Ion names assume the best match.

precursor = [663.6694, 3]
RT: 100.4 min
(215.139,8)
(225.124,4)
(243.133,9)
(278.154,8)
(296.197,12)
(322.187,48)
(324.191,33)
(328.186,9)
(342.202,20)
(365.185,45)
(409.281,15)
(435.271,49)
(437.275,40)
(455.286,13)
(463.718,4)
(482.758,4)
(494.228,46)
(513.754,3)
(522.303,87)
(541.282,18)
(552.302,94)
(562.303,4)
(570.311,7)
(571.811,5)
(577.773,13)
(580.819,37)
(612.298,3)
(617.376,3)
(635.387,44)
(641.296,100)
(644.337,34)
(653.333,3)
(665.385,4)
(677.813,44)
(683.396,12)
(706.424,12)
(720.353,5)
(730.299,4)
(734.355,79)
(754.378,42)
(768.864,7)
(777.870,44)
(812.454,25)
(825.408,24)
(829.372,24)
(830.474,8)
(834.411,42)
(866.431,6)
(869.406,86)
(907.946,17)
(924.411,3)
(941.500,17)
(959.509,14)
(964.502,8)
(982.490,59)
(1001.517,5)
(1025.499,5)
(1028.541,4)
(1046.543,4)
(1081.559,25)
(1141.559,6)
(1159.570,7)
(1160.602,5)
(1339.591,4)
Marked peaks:
m/z 322.187: y2
m/z 435.271: y3
m/z 522.303: y4
m/z 635.387: y5
m/z 706.424: y6
m/z 964.502: y8
m/z 482.758: y8^2
m/z 580.819: y10^2
m/z 866.431: y15^2
m/z 829.372: b7
m/z 463.718: b8^2
m/z 1025.499: b9
m/z 577.773: b10^2
m/z 677.813: b12^2
m/z 734.355: b13^2
m/z 777.870: b14^2
m/z 834.411: b15^2
m/z 907.946: b16^2
m/z 617.376: y5-18
m/z 1046.543: y9-17
m/z 571.811: y10-18^2
m/z 768.864: b14-18^2
m/z 825.408: b15-18^2
m/z 296.197: int. VPV
Possible peptides:
1. KQ(+0.98)PEMDVPVEEALSLFR (0.95)
Share of listed intensity explained: 42%; Cleavages seen: 11 of 16; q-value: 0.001; Stretches of unproven order: K1-Q2, P3-V7

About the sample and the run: Proteins were proteolysed with trypsin. Instrument and fragmentation method: LTQ Orbitrap Velos, CID.